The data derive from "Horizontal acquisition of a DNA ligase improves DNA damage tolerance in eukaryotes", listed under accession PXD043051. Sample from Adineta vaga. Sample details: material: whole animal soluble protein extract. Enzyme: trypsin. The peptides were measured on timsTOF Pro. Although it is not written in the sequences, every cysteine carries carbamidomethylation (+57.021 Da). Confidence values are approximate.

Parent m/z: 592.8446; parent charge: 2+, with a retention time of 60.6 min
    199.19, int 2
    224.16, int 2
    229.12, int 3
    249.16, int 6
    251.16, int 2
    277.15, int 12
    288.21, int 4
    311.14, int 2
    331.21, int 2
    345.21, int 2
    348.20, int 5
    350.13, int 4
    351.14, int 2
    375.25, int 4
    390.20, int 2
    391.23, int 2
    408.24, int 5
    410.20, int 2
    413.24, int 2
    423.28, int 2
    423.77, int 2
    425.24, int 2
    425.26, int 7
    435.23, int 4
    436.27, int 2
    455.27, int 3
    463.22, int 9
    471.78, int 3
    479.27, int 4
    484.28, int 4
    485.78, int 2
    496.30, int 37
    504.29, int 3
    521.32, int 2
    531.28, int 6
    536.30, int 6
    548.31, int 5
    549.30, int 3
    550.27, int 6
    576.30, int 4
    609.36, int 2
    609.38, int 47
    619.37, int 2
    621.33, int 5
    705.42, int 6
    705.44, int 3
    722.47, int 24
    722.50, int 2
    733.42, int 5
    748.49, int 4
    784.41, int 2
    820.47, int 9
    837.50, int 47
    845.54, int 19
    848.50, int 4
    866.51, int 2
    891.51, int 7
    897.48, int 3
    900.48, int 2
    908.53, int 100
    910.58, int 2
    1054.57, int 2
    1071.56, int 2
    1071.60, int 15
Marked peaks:
internal DL	229.12
a2	249.16
b2	277.15
y2	288.21
b3	348.20
internal YAD	350.13
y3-17	408.24
y3	425.26
a4	435.23
b4	463.22
y4-17	479.27
y4	496.30
y9^2	536.30
b5	576.30
y5	609.38
y6-17	705.44
y6	722.47
y7-17	820.47
y7	837.50
y8-17	891.51
b8	897.48
y8	908.53
y9-17	1054.57
y9	1071.60
Hits:
  LYADLLAHLR | 99%
PTMs: none | Calculated mass: 1183.6713 Da | Cleavages seen: 8 of 9 | Order not shown by the fragments: L9-R10